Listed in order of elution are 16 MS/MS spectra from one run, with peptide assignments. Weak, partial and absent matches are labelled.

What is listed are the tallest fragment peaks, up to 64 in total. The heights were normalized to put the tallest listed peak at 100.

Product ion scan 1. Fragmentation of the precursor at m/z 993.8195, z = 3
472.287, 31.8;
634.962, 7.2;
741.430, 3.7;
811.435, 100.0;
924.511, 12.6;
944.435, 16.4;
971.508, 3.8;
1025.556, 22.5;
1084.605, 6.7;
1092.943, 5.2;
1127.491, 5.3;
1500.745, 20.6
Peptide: LKGQVSQETLSEEASS[+79.9663]QATLPNQPVEK via the M+1 peak 0.55 / LKGQVSQETLSEEAS[+79.9663]SQATLPNQPVEK via the M+1 peak 0.25 / LKGQVSQETLS[+79.9663]EEASSQATLPNQPVEK via the M+1 peak 0.10
Neutral mass: 2978.437 Da (M+1 peak)
Assignments under the best match:
811.435 y7+
1025.556 y9+
1500.745 b14+
924.511 y8+
1084.605 b10+
971.508 b9+
741.430 b7+

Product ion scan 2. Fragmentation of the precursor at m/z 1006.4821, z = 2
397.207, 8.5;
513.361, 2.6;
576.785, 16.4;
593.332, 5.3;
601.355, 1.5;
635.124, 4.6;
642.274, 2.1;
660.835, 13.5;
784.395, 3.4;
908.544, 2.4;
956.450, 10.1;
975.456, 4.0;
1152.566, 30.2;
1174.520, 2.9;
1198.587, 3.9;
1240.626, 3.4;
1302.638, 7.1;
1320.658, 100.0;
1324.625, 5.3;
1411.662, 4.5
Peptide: S[+79.9663]VIDPVPAPVGDSHVDGAAK via the M+1 peak 0.90
Mods: phosphorylation on S1
Matched intensity: 84%
Neutral mass: 2010.950 Da (M+1 peak)
Residues whose order the peaks leave open: S1-V6, P7-A8, V10-D12, S13-K20
Assignments:
1320.658 y14+
1152.566 y12+
576.785 y12++
660.835 y14++
956.450 b9+
397.207 b4-H3PO4+
1302.638 y14-H2O+
593.332 b6-H3PO4+
784.395 y8+

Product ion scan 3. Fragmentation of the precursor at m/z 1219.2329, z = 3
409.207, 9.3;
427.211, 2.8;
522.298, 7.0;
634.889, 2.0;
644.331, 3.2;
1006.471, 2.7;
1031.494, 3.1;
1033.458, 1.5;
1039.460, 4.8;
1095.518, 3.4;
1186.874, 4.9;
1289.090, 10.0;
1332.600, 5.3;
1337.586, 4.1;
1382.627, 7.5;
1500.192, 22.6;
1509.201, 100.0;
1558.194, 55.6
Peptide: DLPTIPGVTSPSSDEPPMEASQSHLRNS[+79.9663]PEDKR via the M+1 peak 0.35 / DLPTIPGVTSPSSDEPPMEASQS[+79.9663]HLRNSPEDKR via the M+1 peak 0.10 / DLPTIPGVTSPSSDEPPMEAS[+79.9663]QSHLRNSPEDKR via the M+1 peak 0.10
Neutral mass: 3654.677 Da (M+1 peak)
Assignments under the best match:
1509.201 y28-H3PO4++
1558.194 y28++
409.207 b4-H2O+
1382.627 y25-H3PO4++
522.298 b5-H2O+
1337.586 y23++
1095.518 y19-H3PO4++
644.331 y5+
427.211 b4+

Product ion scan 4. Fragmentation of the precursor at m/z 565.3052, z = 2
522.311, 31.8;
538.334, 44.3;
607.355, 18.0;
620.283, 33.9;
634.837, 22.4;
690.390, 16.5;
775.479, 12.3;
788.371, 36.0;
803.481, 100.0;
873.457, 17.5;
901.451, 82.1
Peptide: KQS[+79.9663]PVPALPI 0.90
Mods: phosphorylation on S3
Matched intensity: 80%
Neutral mass: 1128.596 Da
Residues whose order the peaks leave open: K1-Q2, S3-V5, P6-A7, P9-I10
Assignments:
803.481 b8-H3PO4+
901.451 b8+
788.371 b7+
620.283 b5+
522.311 b5-H3PO4+
873.457 y8+
690.390 b7-H3PO4+
775.479 y8-H3PO4+

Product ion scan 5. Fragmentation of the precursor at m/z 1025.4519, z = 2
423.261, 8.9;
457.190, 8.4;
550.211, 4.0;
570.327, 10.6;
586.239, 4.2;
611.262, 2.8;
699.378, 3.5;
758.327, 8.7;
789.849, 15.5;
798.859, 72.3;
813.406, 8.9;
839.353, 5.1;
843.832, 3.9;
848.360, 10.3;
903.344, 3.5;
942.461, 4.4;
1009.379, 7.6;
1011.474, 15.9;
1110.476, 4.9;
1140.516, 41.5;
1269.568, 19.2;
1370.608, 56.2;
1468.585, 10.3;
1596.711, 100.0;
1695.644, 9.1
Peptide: ILEPETEES[+79.9663]ENEFYIK 0.99
Mods: phosphorylation on S9
Matched intensity: 84%
Neutral mass: 2048.889 Da
Residues whose order the peaks leave open: I1-E5, T6-S9, Y14-K16
Assignments:
1596.711 y13-H3PO4+
798.859 y13-H3PO4++
1370.608 y11-H3PO4+
1140.516 y9-H3PO4+
1269.568 y10-H3PO4+
1011.474 y8-H3PO4+
570.327 y4+
1468.585 y11+
813.406 y6+
423.261 y3+
457.190 internal-EPET
942.461 y7+
586.239 internal-PETEE
699.378 y5+
903.344 y14-H2O++

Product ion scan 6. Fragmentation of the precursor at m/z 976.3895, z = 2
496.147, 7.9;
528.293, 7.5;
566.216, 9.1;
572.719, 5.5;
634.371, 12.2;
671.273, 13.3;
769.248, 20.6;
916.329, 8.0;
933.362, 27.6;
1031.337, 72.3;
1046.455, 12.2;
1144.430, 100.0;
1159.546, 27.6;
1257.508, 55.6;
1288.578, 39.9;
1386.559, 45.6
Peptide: RGS[+79.9663]DASDFDLLETQSAC[+57.0215] 0.50 / RGSDAS[+79.9663]DFDLLETQSAC[+57.0215] 0.35
Neutral mass: 1950.764 Da
Assignments under the best match:
1144.430 b10+
1031.337 b9+
1257.508 b11+
1386.559 b12+
1288.578 b12-H3PO4+
933.362 b9-H3PO4+
1159.546 b11-H3PO4+
769.248 b7+
671.273 b7-H3PO4+
1046.455 b10-H3PO4+
566.216 y5+
916.329 b8+
496.147 b4+
572.719 b10++

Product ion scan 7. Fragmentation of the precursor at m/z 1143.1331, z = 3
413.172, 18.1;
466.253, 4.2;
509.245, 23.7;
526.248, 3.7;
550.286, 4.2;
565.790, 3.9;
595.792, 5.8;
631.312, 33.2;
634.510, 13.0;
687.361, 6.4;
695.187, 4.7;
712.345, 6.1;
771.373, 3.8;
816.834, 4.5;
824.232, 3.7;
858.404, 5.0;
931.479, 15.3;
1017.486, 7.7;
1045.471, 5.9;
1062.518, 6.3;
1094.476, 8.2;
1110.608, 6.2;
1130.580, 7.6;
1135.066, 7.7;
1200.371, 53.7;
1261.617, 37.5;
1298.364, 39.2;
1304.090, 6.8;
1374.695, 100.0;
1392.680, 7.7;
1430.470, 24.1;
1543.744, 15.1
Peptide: MLPHAPGVQMQAIPEDAIPEES[+79.9663]GDEDEDDPD 0.90
Mods: phosphorylation on S22
Matched intensity: 49%
Neutral mass: 3426.377 Da
Residues whose order the peaks leave open: M1-A5, P6-Q9, P14-D16, A17-D31
Assignments:
1374.695 b13+
1261.617 b12+
631.312 b12++
1430.470 y13-H3PO4+
931.479 b9+
1062.518 b10+
595.792 b11++
858.404 b16++
695.187 internal-PEES[+79.9663]GD
550.286 b5+
526.248 internal-PEDAI

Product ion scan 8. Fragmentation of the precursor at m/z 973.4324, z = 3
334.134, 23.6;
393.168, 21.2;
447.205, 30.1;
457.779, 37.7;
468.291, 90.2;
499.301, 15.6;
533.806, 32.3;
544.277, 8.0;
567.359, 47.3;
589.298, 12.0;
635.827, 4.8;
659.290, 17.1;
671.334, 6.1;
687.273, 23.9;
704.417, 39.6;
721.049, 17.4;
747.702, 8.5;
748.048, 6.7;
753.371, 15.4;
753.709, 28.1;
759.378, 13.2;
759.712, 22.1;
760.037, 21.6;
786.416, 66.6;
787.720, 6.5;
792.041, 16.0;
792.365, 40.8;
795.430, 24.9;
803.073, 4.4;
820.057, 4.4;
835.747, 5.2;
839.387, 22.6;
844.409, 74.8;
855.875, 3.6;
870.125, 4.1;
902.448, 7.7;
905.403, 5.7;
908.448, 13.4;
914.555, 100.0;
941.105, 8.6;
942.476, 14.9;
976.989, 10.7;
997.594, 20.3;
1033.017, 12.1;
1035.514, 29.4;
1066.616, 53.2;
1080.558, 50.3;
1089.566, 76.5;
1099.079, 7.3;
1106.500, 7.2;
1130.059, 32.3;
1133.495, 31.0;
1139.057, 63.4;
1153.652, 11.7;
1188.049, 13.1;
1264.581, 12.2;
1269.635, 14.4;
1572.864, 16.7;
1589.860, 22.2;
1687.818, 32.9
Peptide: ISYT[+79.9663]PPES[+79.9663]PVPSYASST[+79.9663]PLHVPVPR 0.65 / IS[+79.9663]YTPPES[+79.9663]PVPSYASST[+79.9663]PLHVPVPR 0.20
Neutral mass: 2917.275 Da
Assignments under the best match:
914.555 y8+
468.291 y4+
844.409 y15++
567.359 y5+
704.417 y6+
457.779 y8++
1687.818 y15+
1133.495 b10-H3PO4+
795.430 y15-H3PO4++
687.273 internal-PPES[+79.9663]PV
997.594 y9-H3PO4+
499.301 y9-H3PO4++
942.476 y17++
1269.635 y11+
976.989 y18-H3PO4++
544.277 b5-H3PO4+

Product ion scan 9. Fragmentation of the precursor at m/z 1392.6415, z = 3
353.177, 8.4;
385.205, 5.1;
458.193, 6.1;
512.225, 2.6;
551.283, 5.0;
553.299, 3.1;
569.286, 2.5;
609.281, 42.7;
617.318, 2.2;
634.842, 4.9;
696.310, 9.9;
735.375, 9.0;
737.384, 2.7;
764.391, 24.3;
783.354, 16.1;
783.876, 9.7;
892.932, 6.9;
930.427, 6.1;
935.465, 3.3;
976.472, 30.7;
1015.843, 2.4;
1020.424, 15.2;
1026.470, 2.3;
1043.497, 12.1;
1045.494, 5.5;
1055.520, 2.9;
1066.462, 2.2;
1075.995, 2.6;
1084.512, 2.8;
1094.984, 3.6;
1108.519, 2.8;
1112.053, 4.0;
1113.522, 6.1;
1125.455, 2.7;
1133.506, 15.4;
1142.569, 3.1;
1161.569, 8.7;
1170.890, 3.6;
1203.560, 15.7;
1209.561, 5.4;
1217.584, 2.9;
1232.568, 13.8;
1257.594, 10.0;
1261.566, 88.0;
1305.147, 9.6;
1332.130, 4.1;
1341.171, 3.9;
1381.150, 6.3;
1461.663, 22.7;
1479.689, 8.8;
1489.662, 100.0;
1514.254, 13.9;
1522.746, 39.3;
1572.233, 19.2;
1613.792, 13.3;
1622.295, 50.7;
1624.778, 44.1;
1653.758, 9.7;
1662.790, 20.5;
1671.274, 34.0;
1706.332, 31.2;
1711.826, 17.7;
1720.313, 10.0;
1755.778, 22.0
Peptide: LAEAPSPAPTPSPT[+79.9663]PVEDLGPQTSTSPGRLS[+79.9663]PDFAEELR via the M+1 peak 0.40 / LAEAPSPAPTPSPTPVEDLGPQ[+0.9840]T[+79.9663]STSPGRLS[+79.9663]PDFAEELR 0.35
Neutral mass: 4174.903 Da (M+1 peak)
Assignments under the best match:
1622.295 y30-H3PO4++
1671.274 y30++
1706.332 y32-H3PO4++
976.472 y8+
764.391 y6+
1572.233 y28++
783.876 y13++
1653.758 y14+
1479.689 y27-H3PO4++
1381.150 y25-NH3++
1045.494 y9-H3PO4+
385.205 b4+
551.283 b6-H2O+
1332.130 y24-H2O++
935.465 b10+
1084.512 y19++
1125.455 y9-H2O+
737.384 b8+
1075.995 y19-NH3++
569.286 b6+
617.318 y5+

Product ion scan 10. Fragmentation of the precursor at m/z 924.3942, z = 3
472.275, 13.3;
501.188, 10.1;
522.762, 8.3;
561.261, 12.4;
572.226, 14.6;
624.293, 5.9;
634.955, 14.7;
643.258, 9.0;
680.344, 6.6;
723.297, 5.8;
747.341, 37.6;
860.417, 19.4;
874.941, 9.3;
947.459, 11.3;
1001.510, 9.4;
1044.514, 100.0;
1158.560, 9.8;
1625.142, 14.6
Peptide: TEDVM[+15.9949]FISDNES[+79.9663]FNPSLWEEQR via the M+2 peak 0.30 / T[+79.9663]EDVM[+15.9949]FISDNESFNPSLWEEQR via the M+2 peak 0.30 / TEDVM[+15.9949]FIS[+79.9663]DNESFNPSLWEEQR via the M+2 peak 0.25
Neutral mass: 2770.161 Da (M+2 peak)
Assignments under the best match:
1044.514 y8+
747.341 y5+
860.417 y6+
561.261 y4+
947.459 y7+
1158.560 y9+
522.762 y8++

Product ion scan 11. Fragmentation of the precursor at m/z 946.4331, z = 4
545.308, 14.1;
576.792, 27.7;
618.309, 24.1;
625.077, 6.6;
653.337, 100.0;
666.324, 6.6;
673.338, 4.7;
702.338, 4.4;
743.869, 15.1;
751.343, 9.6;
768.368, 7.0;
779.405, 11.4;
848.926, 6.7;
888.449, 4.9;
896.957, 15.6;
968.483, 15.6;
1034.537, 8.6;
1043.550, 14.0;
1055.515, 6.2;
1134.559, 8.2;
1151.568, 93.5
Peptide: ESQLAHIKDEPPPLS[+79.9663]PAPLT[+79.9663]PAT[+79.9663]PSSLDPFFSR 0.80
Neutral mass: 3781.703 Da
Assignments:
653.337 y5+
1151.568 b10+
576.792 y10++
618.309 y11-H3PO4++
968.483 y8+
896.957 b17-H3PO4++
779.405 b7+
751.343 y13++
1134.559 b10-NH3+
768.368 y6+
666.324 b6+
1055.515 y9+
673.338 b12++

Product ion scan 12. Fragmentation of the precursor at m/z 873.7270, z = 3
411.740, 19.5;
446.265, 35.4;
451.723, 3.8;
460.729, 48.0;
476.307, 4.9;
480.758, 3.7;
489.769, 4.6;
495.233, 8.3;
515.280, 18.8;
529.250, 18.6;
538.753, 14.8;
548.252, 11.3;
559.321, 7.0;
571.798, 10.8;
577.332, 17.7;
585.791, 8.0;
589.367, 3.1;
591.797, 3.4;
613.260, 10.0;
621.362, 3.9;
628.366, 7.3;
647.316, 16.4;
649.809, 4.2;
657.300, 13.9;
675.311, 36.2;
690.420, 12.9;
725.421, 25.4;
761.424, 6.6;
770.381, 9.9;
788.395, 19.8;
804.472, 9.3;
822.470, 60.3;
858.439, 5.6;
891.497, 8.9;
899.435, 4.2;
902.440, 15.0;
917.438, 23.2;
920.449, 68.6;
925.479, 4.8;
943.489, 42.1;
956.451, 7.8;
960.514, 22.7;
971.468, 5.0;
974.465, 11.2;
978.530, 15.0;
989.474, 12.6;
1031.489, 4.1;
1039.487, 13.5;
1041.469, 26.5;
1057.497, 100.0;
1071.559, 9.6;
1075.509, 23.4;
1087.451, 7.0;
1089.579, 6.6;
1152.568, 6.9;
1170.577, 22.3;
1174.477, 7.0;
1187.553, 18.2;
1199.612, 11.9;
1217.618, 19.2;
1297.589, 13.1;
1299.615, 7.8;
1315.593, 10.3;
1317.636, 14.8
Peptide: TPS[+79.9663]PLVLEGTIEQSS[+79.9663]PPLS[+79.9663]PTTK 0.75 / T[+79.9663]PSPLVLEGTIEQSS[+79.9663]PPLS[+79.9663]PTTK 0.15
Neutral mass: 2618.159 Da
Assignments under the best match:
1057.497 b10-H2O+
920.449 y8+
822.470 y8-H3PO4+
460.729 y8++
675.311 b6+
446.265 y4+
725.421 y7-H3PO4+
1075.509 b10+
917.438 b8+
1170.577 b11-H2O+
788.395 b7+
411.740 y8-H3PO4++
515.280 y5-H3PO4+
577.332 b6-H3PO4+
647.316 a6+
902.440 y8-H2O+
538.753 y10-H3PO4++
1317.636 b12+
657.300 b6-H2O+
690.420 b7-H3PO4+
989.474 y9-H3PO4+
974.465 b9+
613.260 y5+
770.381 b7-H2O+
956.451 b9-H2O+
1299.615 b12-H2O+
628.366 y6-H3PO4+
1087.451 y9+
1174.477 y10+
899.435 b8-H2O+
451.723 y8-H2O++

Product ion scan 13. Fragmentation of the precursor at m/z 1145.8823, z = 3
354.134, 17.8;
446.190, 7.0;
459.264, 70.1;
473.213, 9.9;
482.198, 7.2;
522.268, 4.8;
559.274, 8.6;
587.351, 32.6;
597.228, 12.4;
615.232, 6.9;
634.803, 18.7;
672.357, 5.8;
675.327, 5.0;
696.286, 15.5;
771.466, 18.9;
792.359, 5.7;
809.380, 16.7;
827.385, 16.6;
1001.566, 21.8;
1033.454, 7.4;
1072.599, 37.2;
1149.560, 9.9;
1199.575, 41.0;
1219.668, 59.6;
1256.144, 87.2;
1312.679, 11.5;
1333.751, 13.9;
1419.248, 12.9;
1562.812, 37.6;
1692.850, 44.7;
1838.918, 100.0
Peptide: SSS[+79.9663]QQDVILTTQDIFEDDIFATEAIKPSQK via the M+1 peak 0.25 / SS[+79.9663]SQQDVILTTQDIFEDDIFATEAIKPSQK via the M+1 peak 0.25 / S[+79.9663]SSQQDVILTTQ[+0.9840]DIFEDDIFATEAIKPSQK 0.20 / S[+79.9663]SSQQDVILTTQDIFEDDIFATEAIKPSQK via the M+1 peak 0.10
Neutral mass: 3434.625 Da (M+1 peak)
Assignments under the best match:
1838.918 y16+
459.264 y4+
1219.668 y11+
1562.812 y14+
1072.599 y10+
587.351 y5+
1001.566 y9+
771.466 y7+
827.385 b8-H3PO4+
1419.248 y25++
446.190 internal-TTQD
615.232 b6-H3PO4+

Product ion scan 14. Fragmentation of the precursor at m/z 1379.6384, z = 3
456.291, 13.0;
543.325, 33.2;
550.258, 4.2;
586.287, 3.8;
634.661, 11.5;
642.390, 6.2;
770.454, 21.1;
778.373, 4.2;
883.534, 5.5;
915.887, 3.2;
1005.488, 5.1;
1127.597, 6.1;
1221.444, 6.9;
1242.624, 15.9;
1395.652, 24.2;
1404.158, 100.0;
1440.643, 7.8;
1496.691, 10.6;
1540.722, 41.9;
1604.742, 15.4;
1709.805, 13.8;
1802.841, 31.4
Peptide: AGSSSLTQVTDLAPSLHDLDNIFDNS[+79.9663]DDDELGAVSPALR via the M+1 peak 0.75 / AGSSSLTQVTDLAPS[+79.9663]LHDLDNIFDNSDDDELGAVSPALR via the M+1 peak 0.15
Neutral mass: 4135.893 Da (M+1 peak)
Assignments under the best match:
1404.158 y26-H3PO4++
1540.722 y15-H3PO4+
543.325 y5+
1802.841 y17-H3PO4+
770.454 y8+
1242.624 y12+
456.291 y4+
642.390 y6+
1127.597 y11+
883.534 y9+
550.258 internal-PSLHD
586.287 b7-H2O+

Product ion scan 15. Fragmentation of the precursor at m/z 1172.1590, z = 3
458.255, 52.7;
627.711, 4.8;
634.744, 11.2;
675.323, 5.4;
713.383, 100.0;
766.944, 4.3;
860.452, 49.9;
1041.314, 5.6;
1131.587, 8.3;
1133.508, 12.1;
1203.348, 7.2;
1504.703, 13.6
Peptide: IGFPETTEEELEEIAS[+79.9663]ENS[+79.9663]DC[+57.0215]IFPSAPDVK via the M+1 peak 0.45
Neutral mass: 3513.455 Da (M+1 peak)
Assignments:
713.383 y7+
458.255 y4+
860.452 y8+
1133.508 b10+

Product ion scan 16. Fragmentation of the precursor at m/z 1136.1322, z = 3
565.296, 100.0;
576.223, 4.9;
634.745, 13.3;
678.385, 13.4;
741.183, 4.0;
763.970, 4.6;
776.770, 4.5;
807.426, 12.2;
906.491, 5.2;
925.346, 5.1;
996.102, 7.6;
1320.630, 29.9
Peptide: DYNDLFDGDDMS[+79.9663]NAGDFLNDNAVEIPSFSK via the M+1 peak 0.30 / DY[+79.9663]NDLFDGDDMSNAGDFLNDNAVEIPSFSK via the M+1 peak 0.25
Neutral mass: 3405.375 Da (M+1 peak)
Assignments under the best match:
565.296 y5+
1320.630 y12+
678.385 y6+
807.426 y7+
906.491 y8+

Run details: Species: Homo sapiens. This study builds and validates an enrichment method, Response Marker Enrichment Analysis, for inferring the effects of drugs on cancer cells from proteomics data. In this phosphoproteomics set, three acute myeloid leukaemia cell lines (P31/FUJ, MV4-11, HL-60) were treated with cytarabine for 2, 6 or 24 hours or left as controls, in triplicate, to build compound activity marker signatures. Sample conditions: strain: MV4-11; material: acute myeloid leukaemia cell line cells; health: acute myeloid leukaemia; treatment: cytarabine; dose: 2 µM; time: 24 h; extract: phosphopeptide enrichment (TiO2). Proteolysis was carried out with trypsin. Instrument of acquisition: Q Exactive.